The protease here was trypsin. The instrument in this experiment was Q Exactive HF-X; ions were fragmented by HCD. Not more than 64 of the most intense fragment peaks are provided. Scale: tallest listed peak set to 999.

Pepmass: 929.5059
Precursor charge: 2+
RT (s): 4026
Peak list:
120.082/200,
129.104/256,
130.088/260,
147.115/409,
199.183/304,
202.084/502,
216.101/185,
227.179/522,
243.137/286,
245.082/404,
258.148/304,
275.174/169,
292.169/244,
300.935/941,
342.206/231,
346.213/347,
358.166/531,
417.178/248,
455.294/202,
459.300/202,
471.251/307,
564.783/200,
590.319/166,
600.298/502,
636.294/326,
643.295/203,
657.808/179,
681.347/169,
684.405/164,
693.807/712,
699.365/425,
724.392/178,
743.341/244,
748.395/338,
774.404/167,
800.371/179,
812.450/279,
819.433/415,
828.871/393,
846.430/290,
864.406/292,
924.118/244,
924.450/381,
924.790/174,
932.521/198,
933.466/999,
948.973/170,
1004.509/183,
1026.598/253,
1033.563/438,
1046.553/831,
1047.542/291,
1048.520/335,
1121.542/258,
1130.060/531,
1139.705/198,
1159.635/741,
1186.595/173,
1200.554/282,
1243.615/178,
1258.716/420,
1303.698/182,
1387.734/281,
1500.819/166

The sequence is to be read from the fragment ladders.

Precursor: m/z 929.5059; charge: 2+; neutral mass: 1856.997 Da.

y ions in order from the C-terminus, measured from water plus a proton (19.018):
y1 147.115: +128.097 = K
y2 275.174: +128.059 = Q
y3 346.213: +71.039 = A
y4 459.300: +113.087 = L/I
y? 846.430: +387.130 = an unassigned stretch
y? 933.466: +87.036 = S
y? 1046.553: +113.087 = L/I
y? 1159.635: +113.082 = L/I
y? 1258.716: +99.081 = V
From the end of the y ladder to the whole peptide (MH+): 599.29 = an unassigned stretch

The b series goes from the N-terminus, and its starting value is a proton (1.007):
b2 245.082: +244.075 = perhaps D + E, or M(+15.99) + P (order unknown)
b3 358.166: +113.084 = L/I
b4 471.251: +113.085 = L/I
b5 600.298: +129.047 = E
b6 699.365: +99.067 = V
b7 812.450: +113.085 = L/I

That gives <244.075>LLEVLLS<387.130>LAQK; these steps do not settle the rest. Each L may be isoleucine.

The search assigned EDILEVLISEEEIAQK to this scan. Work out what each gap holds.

Gap 244.075 -> ED (244.070)
Gap 387.130 -> EEE (387.128)
Its calculated mass is 1856.962 Da, and the precursor gives 1856.997.

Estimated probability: 95%
Fragment matches: y1-H2O at 129.10, y1-NH3 at 130.09, y1 at 147.12, b2 at 245.08, y2-NH3 at 258.15, y2 at 275.17, int(DIL) at 342.21, y3 at 346.21, b3 at 358.17, int(ILEV) at 455.29, y4 at 459.30, b4 at 471.25, b5 at 600.30, b6 at 699.37, b7 at 812.45, y7 at 846.43, y8 at 933.47, y9 at 1046.55, y10 at 1159.64, y11 at 1258.72